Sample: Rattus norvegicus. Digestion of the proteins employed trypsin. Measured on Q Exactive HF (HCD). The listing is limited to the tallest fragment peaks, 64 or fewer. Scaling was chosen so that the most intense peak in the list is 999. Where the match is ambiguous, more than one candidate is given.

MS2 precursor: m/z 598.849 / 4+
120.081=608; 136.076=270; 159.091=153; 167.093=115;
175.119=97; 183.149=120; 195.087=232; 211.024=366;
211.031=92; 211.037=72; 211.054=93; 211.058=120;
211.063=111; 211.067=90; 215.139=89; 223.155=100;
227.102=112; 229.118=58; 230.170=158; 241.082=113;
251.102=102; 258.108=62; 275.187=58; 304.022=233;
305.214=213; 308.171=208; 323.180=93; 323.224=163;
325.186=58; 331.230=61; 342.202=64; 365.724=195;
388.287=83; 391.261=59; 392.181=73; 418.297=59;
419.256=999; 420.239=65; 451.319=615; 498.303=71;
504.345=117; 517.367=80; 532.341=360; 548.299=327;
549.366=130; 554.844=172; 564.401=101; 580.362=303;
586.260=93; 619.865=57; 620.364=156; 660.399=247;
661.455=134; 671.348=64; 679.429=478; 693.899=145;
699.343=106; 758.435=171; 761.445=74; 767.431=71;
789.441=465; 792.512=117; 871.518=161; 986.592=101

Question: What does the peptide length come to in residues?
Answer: Its length is 15 residues.

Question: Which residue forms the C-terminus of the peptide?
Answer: Lysine, i.e. K.

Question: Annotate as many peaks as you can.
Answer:
ion	m/z
y1	451.319
y2	580.362
y3	679.429
y4	792.512
y6	986.592
b1	419.256
b2	532.341
b3	660.399
b4	789.441
a1	391.261
a2	504.345
a4	761.445
int. IGH	308.171
int. ILD	342.202
int. LDY	392.181
immonium Y	136.076
cleaved tag	305.214

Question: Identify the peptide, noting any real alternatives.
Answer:
1. (tmtpro)-NLQEILDYIGHIVEK(tmtpro), 99%

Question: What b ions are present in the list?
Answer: b1, b2, b3 and b4.

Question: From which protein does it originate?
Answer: Cytochrome P450 2B1 (Cyp2b1, P00176), residues 237 to 251; the same sequence is also encoded elsewhere (other genes: 3).

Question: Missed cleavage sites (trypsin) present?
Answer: Missed cleavages: none.

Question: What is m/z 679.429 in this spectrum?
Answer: The peak at m/z 679.429 is the ion y3, which here means the last 3 residues (VEK), charge 1+.